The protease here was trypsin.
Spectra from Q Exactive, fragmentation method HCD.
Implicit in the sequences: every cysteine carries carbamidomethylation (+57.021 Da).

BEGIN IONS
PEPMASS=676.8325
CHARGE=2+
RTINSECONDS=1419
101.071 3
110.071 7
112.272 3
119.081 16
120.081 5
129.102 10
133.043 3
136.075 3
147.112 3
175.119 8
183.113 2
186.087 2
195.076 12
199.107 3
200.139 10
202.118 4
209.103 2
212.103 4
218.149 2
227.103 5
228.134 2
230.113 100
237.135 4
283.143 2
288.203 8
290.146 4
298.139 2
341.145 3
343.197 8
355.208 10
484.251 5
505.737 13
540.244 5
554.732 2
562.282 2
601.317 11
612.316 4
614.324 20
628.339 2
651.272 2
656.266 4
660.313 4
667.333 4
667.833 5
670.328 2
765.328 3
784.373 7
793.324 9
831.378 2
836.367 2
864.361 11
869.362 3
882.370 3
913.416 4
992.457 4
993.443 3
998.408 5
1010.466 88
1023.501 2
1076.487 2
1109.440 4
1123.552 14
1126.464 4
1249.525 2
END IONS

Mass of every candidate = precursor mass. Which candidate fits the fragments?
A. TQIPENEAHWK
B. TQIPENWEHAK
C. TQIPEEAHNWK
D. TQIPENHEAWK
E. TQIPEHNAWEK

Result: B, TQIPENWEHAK. How many b and y ions match? 10 for A, 13 for B, 9 for C, 10 for D and 9 for E.

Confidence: 99%
Peak annotations: 101.07 immonium Q, 110.07 immonium H, 129.10 y1-H2O+, 147.11 y1+, 199.11 internal-PE-CO, 200.14 y2-H2O+, 202.12 a2+, 209.10 internal-HA, 212.10 b2-H2O+, 218.15 y2+, 227.10 internal-PE, 230.11 b2+, 341.15 internal-PEN, 343.20 b3+, 355.21 y3+, 484.25 y4+, 505.74 y8++, 562.28 y9++, 656.27 internal-PENWE, 667.83 p-H2O++, 670.33 y5+, 784.37 y6+, 793.32 internal-PENWEH, 913.42 y7+, 992.46 y8-H2O+, 993.44 y8-NH3+, 1010.47 y8+, 1123.55 y9+